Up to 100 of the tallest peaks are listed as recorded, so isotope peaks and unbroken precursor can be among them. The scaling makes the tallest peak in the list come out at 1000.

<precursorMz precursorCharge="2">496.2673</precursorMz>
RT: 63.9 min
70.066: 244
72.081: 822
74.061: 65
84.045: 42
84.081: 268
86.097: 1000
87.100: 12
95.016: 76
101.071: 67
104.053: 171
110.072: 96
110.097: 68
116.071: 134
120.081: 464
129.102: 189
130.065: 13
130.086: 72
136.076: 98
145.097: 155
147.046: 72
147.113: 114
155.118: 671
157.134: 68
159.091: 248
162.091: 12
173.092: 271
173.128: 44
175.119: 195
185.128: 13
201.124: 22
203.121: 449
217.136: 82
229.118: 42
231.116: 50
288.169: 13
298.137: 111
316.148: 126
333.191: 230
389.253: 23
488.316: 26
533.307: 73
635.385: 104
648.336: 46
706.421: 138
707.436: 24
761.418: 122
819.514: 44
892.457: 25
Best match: VMIDSLWK
Assignment confidence: almost certain, 99%
Mods: none
Calculated monoisotopic mass: 990.5208 Da
Cleavages seen: 6 of 7
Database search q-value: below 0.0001
Observed mass: 990.520 Da
Labelled peaks:
72.081  immonium V
84.081  immonium K-17
86.097  immonium L/I
87.100  immonium L/I+i
104.053  immonium M
129.102  y1-18
130.086  y1-17
147.113  y1
159.091  immonium W
173.128  internal SL-28
201.124  internal SL
203.121  a2
229.118  internal ID
231.116  b2
298.137  internal IDS-18
316.148  internal IDS
333.191  y2
533.307  y4
648.336  y5
761.418  y6
892.457  y7

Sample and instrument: The sample was sourced from Arabidopsis thaliana. Sample conditions: strain: Col-0; material: roots; treatment: naphthyl acetic acid; dose: 5 µM; time: 3 days after treatment (17 days growth); medium: 0.3x Murashige and Skoog, 1% sucrose, liquid; extract: anti-GFP co-immunoprecipitation of crosslinked microsomes. Proteins were subjected to digestion with trypsin. Measurements were performed with Q Exactive as the instrument.